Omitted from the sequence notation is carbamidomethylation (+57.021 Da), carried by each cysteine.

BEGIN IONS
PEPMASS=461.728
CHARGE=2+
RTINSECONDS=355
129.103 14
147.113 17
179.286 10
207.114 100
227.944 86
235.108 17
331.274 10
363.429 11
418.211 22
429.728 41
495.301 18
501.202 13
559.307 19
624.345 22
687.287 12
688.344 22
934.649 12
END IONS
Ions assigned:
147.113  y1 +K
559.307  y4 +HM[Oxidation]K
688.344  y5 +E
418.211  y6^2+ +F
235.108  b2 +SF
129.103  y1-H2O
495.301  y4-CH4SO
624.345  y5-CH4SO
207.114  a2
429.728  precursor-CH4SO^2+
First choice: SFEHM[Oxidation]KK
Assignment confidence: very high
Close rivals: n/a
Modifications: oxidation on M5
Theoretical neutral mass: 921.4378 Da
Cleavages seen: 4 of 6
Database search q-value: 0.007

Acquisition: Organisms in this study: Mus musculus and Heterocephalus glaber. The proteins underwent trypsin digestion. Spectra were acquired by HCD fragmentation; the instrument was Orbitrap Exploris 480.